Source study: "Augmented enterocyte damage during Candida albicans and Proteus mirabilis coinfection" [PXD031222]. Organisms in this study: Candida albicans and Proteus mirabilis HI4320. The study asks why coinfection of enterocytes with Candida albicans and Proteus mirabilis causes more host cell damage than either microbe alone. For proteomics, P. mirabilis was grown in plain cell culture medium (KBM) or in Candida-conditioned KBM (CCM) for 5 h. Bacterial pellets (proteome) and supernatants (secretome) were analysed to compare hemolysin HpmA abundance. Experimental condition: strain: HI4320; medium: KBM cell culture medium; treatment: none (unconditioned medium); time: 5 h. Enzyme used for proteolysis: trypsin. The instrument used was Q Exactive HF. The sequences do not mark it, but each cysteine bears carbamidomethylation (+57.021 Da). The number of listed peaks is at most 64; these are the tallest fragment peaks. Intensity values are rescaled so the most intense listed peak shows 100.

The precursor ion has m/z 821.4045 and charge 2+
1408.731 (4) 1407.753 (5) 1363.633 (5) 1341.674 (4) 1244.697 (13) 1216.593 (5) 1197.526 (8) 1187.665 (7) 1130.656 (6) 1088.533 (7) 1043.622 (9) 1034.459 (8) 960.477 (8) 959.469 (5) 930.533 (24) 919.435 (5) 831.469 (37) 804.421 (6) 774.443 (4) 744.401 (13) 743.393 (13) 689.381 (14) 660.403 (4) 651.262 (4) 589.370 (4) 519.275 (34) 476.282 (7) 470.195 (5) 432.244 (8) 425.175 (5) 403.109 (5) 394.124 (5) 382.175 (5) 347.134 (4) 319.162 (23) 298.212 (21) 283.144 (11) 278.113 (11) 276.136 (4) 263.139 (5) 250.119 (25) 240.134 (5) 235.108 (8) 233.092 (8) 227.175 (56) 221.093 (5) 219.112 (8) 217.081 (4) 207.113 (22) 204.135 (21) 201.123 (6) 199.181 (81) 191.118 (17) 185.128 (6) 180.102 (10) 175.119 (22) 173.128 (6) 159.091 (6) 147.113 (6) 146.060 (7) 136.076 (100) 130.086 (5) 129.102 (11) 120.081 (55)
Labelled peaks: 147.113: y1 +K | 204.135: y2 +G | 319.162: y3 +D | 432.244: y4 +I | 519.275: y5 +S | 689.381: y7 +GI | 804.421: y8 +N[Deamidated] | 919.435: y9 +D | 1034.459: y10 +D | 1197.526: y11 +Y | 227.175: b2 +LI | 298.212: b3 +A | 129.102: y1-18 | 130.086: y1-17 | 199.181: a2 | 173.128: internal IS-28 | 185.128: internal IA | 191.118: internal AF-28 | 201.123: internal IS | 219.112: internal AF | 382.175: internal AFY | 394.124: internal YDD | 403.109: internal DDN[Deamidated]G | 120.081: imm. F | 136.076: imm. Y
Best match: LIAFYDDN[Deamidated]GISIDGK (99%)
Molecular formula: C74H112N16O26
Calculated monoisotopic mass: 1640.7934 Da
Explained intensity: 59%
Backbone bonds with an ion: 12 of 14
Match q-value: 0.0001
Protein's organism: Proteus mirabilis
Order taken from the database: G9-I10